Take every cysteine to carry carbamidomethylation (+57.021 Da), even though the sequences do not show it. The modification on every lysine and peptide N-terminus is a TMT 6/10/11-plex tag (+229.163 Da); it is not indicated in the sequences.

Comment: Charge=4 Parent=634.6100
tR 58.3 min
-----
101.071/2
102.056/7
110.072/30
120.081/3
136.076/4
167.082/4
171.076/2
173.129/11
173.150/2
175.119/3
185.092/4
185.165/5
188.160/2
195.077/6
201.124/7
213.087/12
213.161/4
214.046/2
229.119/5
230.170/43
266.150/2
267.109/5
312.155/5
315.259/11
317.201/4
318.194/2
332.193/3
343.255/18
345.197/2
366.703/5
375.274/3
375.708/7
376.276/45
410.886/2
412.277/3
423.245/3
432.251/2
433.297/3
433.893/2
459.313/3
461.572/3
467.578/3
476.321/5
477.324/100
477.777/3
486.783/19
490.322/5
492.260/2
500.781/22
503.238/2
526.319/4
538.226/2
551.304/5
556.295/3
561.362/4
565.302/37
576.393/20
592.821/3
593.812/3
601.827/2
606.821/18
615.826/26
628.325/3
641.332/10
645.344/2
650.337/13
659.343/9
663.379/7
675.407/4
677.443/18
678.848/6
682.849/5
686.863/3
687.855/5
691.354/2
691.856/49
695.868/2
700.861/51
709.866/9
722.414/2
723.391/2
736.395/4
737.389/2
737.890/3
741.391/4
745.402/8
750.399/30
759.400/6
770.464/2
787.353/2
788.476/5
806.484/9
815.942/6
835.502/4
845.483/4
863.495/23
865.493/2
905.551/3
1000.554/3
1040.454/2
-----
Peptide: LS[-18.0106]GGHSLHETSTVLVETVTK
Certainty: probable, 90%
Other contenders: none in contention
Elemental formula: C106[13C]8H189N27[15N]2O35
Error: -0.0 ppm
Matched intensity: 68%
Bond coverage: 18 of 19
Protein: Filamin-C (Flnc, Q8VHX6)
Protein positions: 2598-2617
Precursor neutral mass: 2534.411 Da
Matched peaks: 477.324 = y2, 700.861 = b12-H2O++, 376.276 = y1, 230.170 = tag ion, 565.302 = b9++, 110.072 = imm. H, 615.826 = b10++, 863.495 = b7, 500.781 = b8++, 576.393 = y3, 343.255 = b1, 606.821 = b10-H2O++, 677.443 = y4, 650.337 = b11-H2O++, 173.129 = int. SL-CO, 315.259 = a1, 659.343 = b11++, 806.484 = y5, 709.866 = b12++, 201.124 = int. SL, 102.056 = imm. E, 375.708 = b6++, 663.379 = b5, 759.400 = b13++, 815.942 = b14++, 788.476 = y5-H2O, 267.109 = int. HE, 185.165 = int. VL-CO, 366.703 = b6-H2O++, 229.119 = int. VE, 526.319 = b4, 835.502 = a7, 213.161 = int. VL, 845.483 = b7-H2O, 332.193 = b5++, 423.245 = b7-H2O++, 459.313 = y2-H2O, 1000.554 = b8, 412.277 = b2, 556.295 = b9-H2O++, 905.551 = y6, 410.886 = b10+++, 432.251 = b7++

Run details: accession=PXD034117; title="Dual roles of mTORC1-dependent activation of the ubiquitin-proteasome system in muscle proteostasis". Taxon: Mus musculus. Digest: trypsin. Data were collected on Q Exactive HF.